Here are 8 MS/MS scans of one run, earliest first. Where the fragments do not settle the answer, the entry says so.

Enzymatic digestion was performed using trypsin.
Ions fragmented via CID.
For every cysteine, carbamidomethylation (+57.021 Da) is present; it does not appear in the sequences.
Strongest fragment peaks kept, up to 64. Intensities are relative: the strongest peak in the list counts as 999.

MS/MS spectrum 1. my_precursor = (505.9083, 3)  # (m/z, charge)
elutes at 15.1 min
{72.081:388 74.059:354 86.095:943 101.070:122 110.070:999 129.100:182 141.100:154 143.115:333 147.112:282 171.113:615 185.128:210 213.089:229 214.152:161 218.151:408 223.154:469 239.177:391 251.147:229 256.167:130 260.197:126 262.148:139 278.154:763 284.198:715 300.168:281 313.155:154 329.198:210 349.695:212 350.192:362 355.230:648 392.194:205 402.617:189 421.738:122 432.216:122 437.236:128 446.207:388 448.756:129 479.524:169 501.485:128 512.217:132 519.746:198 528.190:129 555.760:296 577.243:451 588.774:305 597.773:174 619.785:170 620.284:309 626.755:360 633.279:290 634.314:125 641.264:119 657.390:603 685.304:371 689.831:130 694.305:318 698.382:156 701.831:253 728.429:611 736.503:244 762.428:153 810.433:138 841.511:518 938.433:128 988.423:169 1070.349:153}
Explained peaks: none made
Best candidate: unidentified

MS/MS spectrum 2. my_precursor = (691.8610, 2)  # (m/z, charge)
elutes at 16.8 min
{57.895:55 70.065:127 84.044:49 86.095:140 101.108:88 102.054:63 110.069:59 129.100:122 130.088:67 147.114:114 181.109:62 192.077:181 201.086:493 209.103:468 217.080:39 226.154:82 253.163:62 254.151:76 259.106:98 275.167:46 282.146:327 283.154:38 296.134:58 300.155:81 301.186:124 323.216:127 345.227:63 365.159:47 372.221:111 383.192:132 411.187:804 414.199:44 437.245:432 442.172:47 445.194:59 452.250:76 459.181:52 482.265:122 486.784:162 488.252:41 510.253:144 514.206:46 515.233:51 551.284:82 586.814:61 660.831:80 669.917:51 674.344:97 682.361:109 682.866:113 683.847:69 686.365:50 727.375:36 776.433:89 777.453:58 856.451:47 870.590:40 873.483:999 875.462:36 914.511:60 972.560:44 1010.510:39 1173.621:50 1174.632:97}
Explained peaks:
y1 +K: 147.114
y2 +Q: 275.167
y3 +P: 372.221
y11: 1173.621
b2 +AH: 209.103
b3 +S: 296.134
b5 +SM: 514.206
b10: 1010.510
y1-H2O: 129.100
y1-NH3: 130.088
b4-H2O: 365.159
b8-H2O++: 383.192
a2: 181.109
precursor-H2O++: 682.361
precursor-NH3++: 682.866
immonium P: 70.065
immonium Q-NH3: 84.044
immonium L/I: 86.095
immonium K: 101.108
immonium H: 110.069
y11 13C: 1174.632
Best candidate: AHSSMVGINLPQK picked at isotope +1
Match confidence: very likely
Species: Equus caballus
Order not fixed by the main ion series: A1-H2, S4-M5, V6-L10

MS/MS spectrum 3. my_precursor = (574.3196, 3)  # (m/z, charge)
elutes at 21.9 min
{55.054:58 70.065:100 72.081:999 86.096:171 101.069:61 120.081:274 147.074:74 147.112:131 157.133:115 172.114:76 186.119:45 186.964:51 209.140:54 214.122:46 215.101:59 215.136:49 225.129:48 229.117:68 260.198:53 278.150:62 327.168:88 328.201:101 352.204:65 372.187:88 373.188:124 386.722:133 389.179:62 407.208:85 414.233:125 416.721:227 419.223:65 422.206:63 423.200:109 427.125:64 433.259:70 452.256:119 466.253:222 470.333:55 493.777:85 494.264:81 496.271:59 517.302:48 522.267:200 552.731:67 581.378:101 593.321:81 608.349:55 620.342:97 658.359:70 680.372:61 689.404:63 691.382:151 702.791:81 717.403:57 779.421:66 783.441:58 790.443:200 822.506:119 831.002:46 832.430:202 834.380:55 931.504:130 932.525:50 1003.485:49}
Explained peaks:
y1 +K: 147.112
y2 +M: 278.150
y5 +TIQ: 620.342
y6 +A: 691.382
y7 +V: 790.443
b2 +VN(deam): 215.101
b4 +AH: 423.200
b5 +V: 522.267
b8 +PVN: 832.430
b8++: 416.721
b9 +V: 931.504
b9++: 466.253
b13++: 658.359
y3-NH3: 389.179
y7-H2O++: 386.722
y9-NH3++: 493.777
b12-NH3++: 593.321
b15-NH3++: 779.421
internal-IQM: 373.188
internal-ATIQ: 414.233
immonium P: 70.065
immonium V: 72.081
immonium L/I: 86.096
Best candidate: VN(deam)AHVPVNVVATIQMK
Match confidence: very likely
Error: +1.6 ppm
Order not fixed by the main ion series: V1-N2, A3-H4, P6-N8, T12-I13

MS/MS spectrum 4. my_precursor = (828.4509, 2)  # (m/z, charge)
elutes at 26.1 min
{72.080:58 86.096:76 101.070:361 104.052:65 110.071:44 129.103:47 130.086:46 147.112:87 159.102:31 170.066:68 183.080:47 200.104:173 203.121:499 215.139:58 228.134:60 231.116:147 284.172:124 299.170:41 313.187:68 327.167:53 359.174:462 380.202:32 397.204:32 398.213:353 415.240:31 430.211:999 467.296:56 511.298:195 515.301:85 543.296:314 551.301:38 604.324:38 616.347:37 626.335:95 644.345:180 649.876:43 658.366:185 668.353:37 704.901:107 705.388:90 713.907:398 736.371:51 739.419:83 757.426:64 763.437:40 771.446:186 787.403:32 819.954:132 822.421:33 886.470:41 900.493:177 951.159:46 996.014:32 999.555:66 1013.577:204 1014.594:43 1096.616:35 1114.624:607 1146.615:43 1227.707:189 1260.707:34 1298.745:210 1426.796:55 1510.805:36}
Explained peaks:
y1 +K: 147.112
y7: 763.437
y8 +H: 900.493
y9 +I: 1013.577
y1-H2O: 129.103
y1-NH3: 130.086
y11-H2O++: 604.324
immonium L/I: 86.096
immonium H: 110.071
Best candidate: TTARDPIHPPDPPIK picked at isotope +1
Match confidence: toss-up

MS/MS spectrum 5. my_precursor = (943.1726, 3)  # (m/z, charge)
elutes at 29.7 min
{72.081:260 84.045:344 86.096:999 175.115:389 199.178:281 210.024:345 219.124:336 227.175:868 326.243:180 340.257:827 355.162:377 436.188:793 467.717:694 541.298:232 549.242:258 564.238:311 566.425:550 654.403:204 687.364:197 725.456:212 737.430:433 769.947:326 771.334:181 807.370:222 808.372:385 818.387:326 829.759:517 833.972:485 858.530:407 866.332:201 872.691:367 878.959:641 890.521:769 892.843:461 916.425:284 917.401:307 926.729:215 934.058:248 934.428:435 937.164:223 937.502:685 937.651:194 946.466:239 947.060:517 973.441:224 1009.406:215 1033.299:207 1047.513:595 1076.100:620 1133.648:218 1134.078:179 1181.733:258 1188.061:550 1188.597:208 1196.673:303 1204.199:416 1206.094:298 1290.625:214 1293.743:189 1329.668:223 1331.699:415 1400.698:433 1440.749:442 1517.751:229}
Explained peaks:
y3 +CEK: 436.188
y4 +Q: 564.238
y7 +QEI: 934.428
y7++: 467.717
y8 +L: 1047.513
y12: 1517.751
y20+++: 829.759
b2 +LL: 227.175
b3 +L: 340.257
b5 +LL: 566.425
b14++: 833.972
b15++ +L: 890.521
b16++ +L: 947.060
y7-H2O: 916.425
y7-NH3: 917.401
y11-H2O: 1400.698
y14-H2O++: 878.959
b22-H2O++: 1331.699
a2: 199.178
precursor-NH3+++: 937.164
immonium V: 72.081
immonium E-H2O: 84.045
immonium L/I: 86.096
precursor-NH3+++ 13C: 937.502
Best candidate: LLLLLQDKDKEVEELLQEIQCEK picked at isotope +1
Match confidence: likely
Alternative assignments: LLLLLQ(deam)DKDKEVEELLQEIQCEK (long shot)
Deamidation and a 13C precursor both add about 1 Da.
Species: Equus caballus

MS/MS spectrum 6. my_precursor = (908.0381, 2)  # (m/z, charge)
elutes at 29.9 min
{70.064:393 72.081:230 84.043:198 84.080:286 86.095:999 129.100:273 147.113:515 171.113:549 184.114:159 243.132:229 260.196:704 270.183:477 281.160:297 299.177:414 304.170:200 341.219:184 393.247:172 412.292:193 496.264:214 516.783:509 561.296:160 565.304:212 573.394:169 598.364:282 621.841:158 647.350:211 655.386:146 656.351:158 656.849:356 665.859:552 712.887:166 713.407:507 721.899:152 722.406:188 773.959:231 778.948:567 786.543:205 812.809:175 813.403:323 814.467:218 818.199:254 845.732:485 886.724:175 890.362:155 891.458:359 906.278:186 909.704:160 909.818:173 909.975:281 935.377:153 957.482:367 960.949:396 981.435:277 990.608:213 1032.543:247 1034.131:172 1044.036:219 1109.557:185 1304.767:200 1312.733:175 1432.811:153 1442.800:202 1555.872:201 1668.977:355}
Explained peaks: none made
Best candidate: unassigned

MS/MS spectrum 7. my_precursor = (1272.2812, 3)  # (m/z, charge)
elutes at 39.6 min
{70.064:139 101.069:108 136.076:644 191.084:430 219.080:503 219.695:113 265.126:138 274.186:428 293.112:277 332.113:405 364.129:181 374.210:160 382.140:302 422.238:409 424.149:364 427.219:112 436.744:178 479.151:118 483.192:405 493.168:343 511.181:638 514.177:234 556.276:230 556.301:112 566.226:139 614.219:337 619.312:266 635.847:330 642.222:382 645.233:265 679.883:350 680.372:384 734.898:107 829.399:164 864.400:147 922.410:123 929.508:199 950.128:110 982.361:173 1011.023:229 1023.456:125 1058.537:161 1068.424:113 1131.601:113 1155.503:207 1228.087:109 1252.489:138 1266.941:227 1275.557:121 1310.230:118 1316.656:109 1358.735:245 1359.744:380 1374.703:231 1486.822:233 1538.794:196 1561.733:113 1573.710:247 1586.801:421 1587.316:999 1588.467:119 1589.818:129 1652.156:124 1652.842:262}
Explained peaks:
y2 +VR: 274.186
y11: 1359.744
y11++: 680.372
y15++: 929.508
y16++ +Y: 1011.023
y18++ +QL: 1131.601
y25++: 1538.794
y26++ +P: 1587.316
y27++ +M: 1652.842
b2 +SM: 219.080
b3 +Y: 382.140
b4 +E: 511.181
b5 +M: 642.222
b9: 1068.424
b3-H2O: 364.129
b4-H2O: 493.168
a2: 191.084
a4: 483.192
internal-YE: 293.112
internal-PLY: 374.210
internal-PSLE: 427.219
immonium P: 70.064
immonium Y: 136.076
Best candidate: SMYEMPSLEQDLEQLYQELQPLYLN(deam)LHAYVR
Match confidence: likely
Alternative assignments: SMYEMPSLEQDLEQLYQ(deam)ELQPLYLNLHAYVR (long shot)
These differ only in where the modification sits.

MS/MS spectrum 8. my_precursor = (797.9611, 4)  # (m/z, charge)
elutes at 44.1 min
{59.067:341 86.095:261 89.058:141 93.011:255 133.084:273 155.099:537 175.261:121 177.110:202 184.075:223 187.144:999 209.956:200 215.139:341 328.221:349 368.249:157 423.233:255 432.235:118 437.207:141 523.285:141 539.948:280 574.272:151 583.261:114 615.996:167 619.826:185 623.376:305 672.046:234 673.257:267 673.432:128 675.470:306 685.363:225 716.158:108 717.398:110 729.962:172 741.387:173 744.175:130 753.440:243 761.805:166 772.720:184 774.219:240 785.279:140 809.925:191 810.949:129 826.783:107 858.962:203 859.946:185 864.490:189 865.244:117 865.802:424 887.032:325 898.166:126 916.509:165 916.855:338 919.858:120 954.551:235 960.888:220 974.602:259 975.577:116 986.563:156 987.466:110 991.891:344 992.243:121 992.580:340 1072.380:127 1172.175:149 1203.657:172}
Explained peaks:
y6: 717.398
y9++ +LQS: 523.285
y13++: 741.387
y14++ +H: 809.925
y25+++: 916.855
y26+++ +L: 954.551
y26++++: 716.158
y27+++ +L: 992.243
b2 +TL: 215.139
b3 +L: 328.221
b12++: 623.376
b18++: 975.577
b26+++: 919.858
a2: 187.144
immonium L/I: 86.095
y27+++ 13C: 992.580
Best candidate: TLLLGVLHVLDALLVHIEGHLQSLATQ(deam)QR
Match confidence: long shot
Alternative assignments: TLLLGVLHVLDALLVHIEGHLQSLATQQ(deam)R (long shot); TLLLGVLHVLDALLVHIEGHLQSLATQQR picked at isotope +1 (long shot)